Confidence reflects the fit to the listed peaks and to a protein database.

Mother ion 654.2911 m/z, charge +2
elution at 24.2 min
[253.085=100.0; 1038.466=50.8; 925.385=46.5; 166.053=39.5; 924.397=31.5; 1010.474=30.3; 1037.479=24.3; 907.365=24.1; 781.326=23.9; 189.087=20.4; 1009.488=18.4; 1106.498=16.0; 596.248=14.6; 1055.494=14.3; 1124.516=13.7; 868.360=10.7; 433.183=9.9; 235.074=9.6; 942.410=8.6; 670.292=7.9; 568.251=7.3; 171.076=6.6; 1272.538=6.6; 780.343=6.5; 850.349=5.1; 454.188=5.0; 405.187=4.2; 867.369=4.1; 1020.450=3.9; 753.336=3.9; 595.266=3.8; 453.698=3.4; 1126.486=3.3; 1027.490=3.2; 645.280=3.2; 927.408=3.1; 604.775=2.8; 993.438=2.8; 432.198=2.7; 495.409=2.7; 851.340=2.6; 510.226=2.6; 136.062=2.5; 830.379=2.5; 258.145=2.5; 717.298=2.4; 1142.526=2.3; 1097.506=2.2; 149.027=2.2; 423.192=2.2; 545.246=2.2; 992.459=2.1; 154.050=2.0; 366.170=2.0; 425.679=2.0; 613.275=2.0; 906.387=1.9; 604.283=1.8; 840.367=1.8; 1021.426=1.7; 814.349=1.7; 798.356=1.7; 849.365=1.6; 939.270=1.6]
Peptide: QPSHYGQSGISM(+15.99)
Confidence in the match: 99%
Not ruled out: nothing close
PTMs: oxidation on M12
Error: +4.9 ppm
Backbone bonds with an ion: 7 of 11
From protein: Signal transducer and activator of transcription 6 (STAT6, P42226)
Protein's organism: Homo sapiens
Order not fixed by the main ion series: Q1-Y5
Peak annotations: 166.053 (y1), 253.085 (y2), 366.170 (y3), 423.192 (y4), 510.226 (y5), 613.275 (b5), 670.292 (b6), 798.356 (b7), 942.410 (b9), 1055.494 (b10), 1142.526 (b11), 189.087 (y2-CH4SO), 235.074 (y2-H2O), 432.198 (b4-H2O), 433.183 (b4-NH3), 595.266 (b5-H2O), 596.248 (b5-NH3), 780.343 (b7-H2O), 781.326 (b7-NH3), 867.369 (b8-H2O), 868.360 (b8-NH3), 924.397 (b9-H2O), 925.385 (b9-NH3), 1037.479 (b10-H2O), 1038.466 (b10-NH3), 1124.516 (b11-H2O), 645.280 (precursor-H2O++), 258.145 (internal-SGI)

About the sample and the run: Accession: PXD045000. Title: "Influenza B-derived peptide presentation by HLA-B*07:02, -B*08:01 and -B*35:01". Origin (species): Homo sapiens. Recorded for this sample: strain: C1R.B*35:01; material: B-lymphoblastoid cells; genotype: transfected with HLA-B*35:01; treatment: uninfected; extract: HLA class I peptides immunopurified with W6/32 antibody; fraction: pool 2. Protease treatment was omitted before the peptides were measured. Spectrometer: Q Exactive.